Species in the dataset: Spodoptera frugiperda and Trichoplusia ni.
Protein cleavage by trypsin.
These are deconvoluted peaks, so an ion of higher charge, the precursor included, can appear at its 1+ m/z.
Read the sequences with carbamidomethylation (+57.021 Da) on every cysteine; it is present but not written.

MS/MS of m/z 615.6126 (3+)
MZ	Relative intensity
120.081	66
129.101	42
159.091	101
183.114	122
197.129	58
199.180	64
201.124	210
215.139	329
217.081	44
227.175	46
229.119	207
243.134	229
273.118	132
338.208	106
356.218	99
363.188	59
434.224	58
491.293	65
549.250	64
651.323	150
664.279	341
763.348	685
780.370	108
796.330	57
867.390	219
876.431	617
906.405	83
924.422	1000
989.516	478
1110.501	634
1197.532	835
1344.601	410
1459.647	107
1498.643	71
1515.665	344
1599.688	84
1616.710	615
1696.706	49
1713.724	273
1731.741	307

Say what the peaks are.
924.422 is y8; 1197.532 is y10; 1110.501 is y9; 1616.710 is y14; 1344.601 is y11; 1515.665 is y13; 1731.741 is y15; 1713.724 is y15-H2O; 201.124 is a2; 229.119 is b2; 651.323 is y5; 273.118 is int(TGN); 780.370 is y6; 159.091 is imm W; 1599.688 is y14-NH3; 906.405 is y8-H2O; 1498.643 is y13-NH3; 120.081 is imm F; 491.293 is y4; 217.081 is int(DT); 129.101 is y1-H2O

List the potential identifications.
LDTGNFSWGSECSTRK
Chance of being right: 99%
Next best: none close

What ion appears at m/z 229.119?
The ion b2 accounts for m/z 229.119: the first 2 residues (LD), charge 1+.

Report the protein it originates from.
Small ribosomal subunit protein eS8 (RpS8, Q8WQI5, Spodoptera frugiperda), residues 60 to 75 (not unique: other genes encoding it, 3).

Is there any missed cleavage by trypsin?
n = 1; after R15.

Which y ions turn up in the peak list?
y4, y5, y6, y8, y9, y10, y11, y13, y14 and y15.